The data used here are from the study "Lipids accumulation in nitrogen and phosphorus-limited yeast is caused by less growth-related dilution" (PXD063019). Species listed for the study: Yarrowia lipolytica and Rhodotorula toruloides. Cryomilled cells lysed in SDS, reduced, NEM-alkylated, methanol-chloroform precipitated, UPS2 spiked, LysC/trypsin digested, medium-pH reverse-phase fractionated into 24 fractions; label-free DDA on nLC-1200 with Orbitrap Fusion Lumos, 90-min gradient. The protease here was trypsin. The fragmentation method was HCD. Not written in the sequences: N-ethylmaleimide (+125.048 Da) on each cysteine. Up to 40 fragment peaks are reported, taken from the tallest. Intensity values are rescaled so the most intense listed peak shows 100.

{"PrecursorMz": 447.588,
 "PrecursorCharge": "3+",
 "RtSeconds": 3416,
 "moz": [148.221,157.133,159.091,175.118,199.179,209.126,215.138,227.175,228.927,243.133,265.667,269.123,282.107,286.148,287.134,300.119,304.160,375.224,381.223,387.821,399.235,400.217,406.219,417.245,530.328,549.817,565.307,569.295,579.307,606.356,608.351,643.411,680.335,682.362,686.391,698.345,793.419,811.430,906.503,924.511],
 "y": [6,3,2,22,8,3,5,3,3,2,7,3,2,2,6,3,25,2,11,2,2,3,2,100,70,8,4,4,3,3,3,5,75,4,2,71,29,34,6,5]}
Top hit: ELRPSDILIER
Assignment confidence: 99%
PTMs: none | Elemental formula: C58H101N17O19 | Monoisotopic mass: 1339.7460 Da | Backbone bonds with an ion: 8 of 10 | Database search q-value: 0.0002 | Cleavage: one end was not made by the enzyme
What each peak is: {"175.118": "y1", "199.179": "internal IL-CO", "209.126": "y3^2", "215.138": "a2", "227.175": "internal IL", "243.133": "b2", "265.667": "y4^2", "282.107": "internal PSD-H2O", "286.148": "y2-H2O", "287.134": "y2-NH3", "300.119": "internal PSD", "304.160": "y2", "381.223": "b3-H2O", "399.235": "b3", "400.217": "y3-NH3", "406.219": "b7^2", "417.245": "y3", "530.328": "y4", "549.817": "y9^2", "565.307": "b5-H2O", "606.356": "y10^2", "643.411": "y5", "680.335": "b6-H2O", "698.345": "b6", "793.419": "b7-H2O", "811.430": "b7", "906.503": "b8-H2O", "924.511": "b8"}